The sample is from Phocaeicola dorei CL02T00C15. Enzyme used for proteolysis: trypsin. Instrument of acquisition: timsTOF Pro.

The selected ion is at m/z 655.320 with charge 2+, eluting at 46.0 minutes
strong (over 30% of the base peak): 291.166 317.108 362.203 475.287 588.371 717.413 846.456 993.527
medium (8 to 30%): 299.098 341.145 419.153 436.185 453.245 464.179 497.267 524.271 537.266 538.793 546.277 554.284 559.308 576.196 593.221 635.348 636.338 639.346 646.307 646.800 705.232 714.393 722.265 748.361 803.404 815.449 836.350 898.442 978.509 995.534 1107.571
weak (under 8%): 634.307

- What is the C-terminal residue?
  K (lysine).

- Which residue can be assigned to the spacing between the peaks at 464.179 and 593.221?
  The peaks are 129.042 apart, matching glutamate (E) with residue mass 129.043.

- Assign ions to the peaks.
  846.456 = y8 | 717.413 = y7 | 588.371 = y6 | 362.203 = y4 | 317.108 = b3 | 291.166 = y3 | 475.287 = y5 | 993.527 = y9 | 464.179 = b4 | 646.307 = precursor-H2O 2+ | 576.196 = b5-NH3 | 299.098 = b3-H2O | 646.800 = precursor-NH3 2+ | 705.232 = b6-NH3 | 554.284 = y10 2+ | 722.265 = b6 | 593.221 = b5 | 436.185 = a4 | 497.267 = y9 2+ | 1107.571 = y10

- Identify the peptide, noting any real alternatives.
  DSNFEELLASGK
Certainty: 99%

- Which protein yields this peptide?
  Thioredoxin (trxA, A0A076IT73), residues 7 to 18.

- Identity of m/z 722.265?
  Assignment for m/z 722.265: b6, i.e. the first 6 residues (DSNFEE), charge 1+.

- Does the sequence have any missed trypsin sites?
  No.